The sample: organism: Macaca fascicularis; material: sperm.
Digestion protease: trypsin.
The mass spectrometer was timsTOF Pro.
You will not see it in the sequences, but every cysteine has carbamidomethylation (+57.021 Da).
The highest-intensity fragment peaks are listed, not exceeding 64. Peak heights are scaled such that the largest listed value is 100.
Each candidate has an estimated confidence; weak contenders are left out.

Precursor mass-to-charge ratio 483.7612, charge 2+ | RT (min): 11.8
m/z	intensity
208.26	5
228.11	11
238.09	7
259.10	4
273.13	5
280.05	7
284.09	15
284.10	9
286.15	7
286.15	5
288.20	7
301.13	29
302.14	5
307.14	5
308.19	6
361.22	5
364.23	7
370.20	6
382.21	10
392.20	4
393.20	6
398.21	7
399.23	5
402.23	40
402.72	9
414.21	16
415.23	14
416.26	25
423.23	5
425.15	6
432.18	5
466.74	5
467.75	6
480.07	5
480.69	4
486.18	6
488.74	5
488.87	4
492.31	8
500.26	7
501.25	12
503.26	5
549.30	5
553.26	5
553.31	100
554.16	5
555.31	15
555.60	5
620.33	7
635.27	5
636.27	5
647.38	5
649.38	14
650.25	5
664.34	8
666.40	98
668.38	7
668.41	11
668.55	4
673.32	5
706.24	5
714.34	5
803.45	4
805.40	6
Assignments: 273.13 (a2); 286.15 (y2-NH3); 301.13 (b2); 399.23 (y3-NH3); 402.23 (y6^2); 414.21 (b3); 416.26 (y3); 553.31 (y4); 649.38 (y5-NH3); 666.40 (y5); 803.45 (y6)
First choice: YHLHLQR (prob. 0.95)
Chemical formula: C44H67N15O10
Error: -12.1 ppm
Cleavages seen: 4 of 6
Peptide ends: one end was not made by the enzyme